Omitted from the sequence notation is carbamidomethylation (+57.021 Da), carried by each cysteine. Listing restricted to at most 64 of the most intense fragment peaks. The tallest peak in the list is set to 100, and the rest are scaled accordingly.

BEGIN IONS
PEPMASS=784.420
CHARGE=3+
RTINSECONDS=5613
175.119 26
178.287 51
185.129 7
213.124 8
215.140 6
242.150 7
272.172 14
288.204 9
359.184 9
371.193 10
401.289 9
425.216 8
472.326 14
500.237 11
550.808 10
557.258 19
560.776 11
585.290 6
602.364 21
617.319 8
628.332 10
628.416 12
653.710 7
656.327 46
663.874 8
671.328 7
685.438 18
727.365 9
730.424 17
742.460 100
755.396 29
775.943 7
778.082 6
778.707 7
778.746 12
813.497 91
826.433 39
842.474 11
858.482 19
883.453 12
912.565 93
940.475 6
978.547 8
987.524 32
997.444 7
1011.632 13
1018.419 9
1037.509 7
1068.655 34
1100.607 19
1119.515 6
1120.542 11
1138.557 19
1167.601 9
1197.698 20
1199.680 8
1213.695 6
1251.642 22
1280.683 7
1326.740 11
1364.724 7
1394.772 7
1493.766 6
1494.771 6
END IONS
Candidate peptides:
1. YNDLRDFLTLLEQQGELKR: highly likely
Modified residues: none
Matched peaks: 175.119 = y1, 371.193 = int LEQ, 550.808 = y9^2+, 560.776 = b9-18^2+, 602.364 = y5, 617.319 = b10-18^2+, 653.710 = y16^3+, 730.424 = y6, 778.746 = p-17^3+, 858.482 = y7, 987.524 = y8, 1037.509 = b8, 1100.607 = y9, 1120.542 = b9-18, 1138.557 = b9, 1213.695 = y10, 1251.642 = b10, 1364.724 = b11, 1493.766 = b12, 1494.771 = b12 isotope

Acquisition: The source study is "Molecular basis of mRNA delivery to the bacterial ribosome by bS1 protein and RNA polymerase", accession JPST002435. Sampled organism(s): Escherichia coli. Digested with trypsin. These are HCD spectra acquired on Orbitrap Fusion Lumos.